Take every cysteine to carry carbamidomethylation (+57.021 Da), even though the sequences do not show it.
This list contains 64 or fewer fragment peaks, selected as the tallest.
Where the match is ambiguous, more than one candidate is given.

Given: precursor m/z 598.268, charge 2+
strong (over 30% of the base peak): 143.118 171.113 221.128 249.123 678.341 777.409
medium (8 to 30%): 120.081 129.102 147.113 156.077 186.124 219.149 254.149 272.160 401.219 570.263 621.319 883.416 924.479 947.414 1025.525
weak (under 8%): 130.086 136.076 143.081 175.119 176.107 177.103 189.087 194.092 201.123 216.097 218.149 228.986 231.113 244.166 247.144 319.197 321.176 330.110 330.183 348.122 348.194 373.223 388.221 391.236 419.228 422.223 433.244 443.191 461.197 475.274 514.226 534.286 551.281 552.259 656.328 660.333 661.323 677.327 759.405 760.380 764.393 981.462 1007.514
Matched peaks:
| m/z | ion |
|---|---|
| 147.11 | y1 +K |
| 321.18 | y3 +SS |
| 422.22 | y4 +T |
| 656.33 | y6 +SF |
| 947.41 | y9 +GSM[Oxidation] |
| 249.12 | b2 +TF |
| 129.10 | y1-H2O |
| 130.09 | y1-NH3 |
| 551.28 | y5-H2O |
| 883.42 | y9-CH4SO |
| 231.11 | b2-H2O |
| 221.13 | a2 |
| 120.08 | imm. F |
Best hit: TFGSM[Oxidation]SFTSSK
Reliability: almost certain
Modified residues: oxidation on M5 | Elemental formula: C51H78N12O19S | Theoretical neutral mass: 1194.5227 Da | Matched intensity: 31% | Cleavages seen: 5 of 10 | Stretches of unproven order: T1-F2, G3-M5, S6-F7

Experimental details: The sample: organism: Metallosphaera javensis; material: whole cells; treatment: none (host monoculture). The protease used was trypsin. Instrument = Orbitrap Exploris 480; fragmentation = HCD.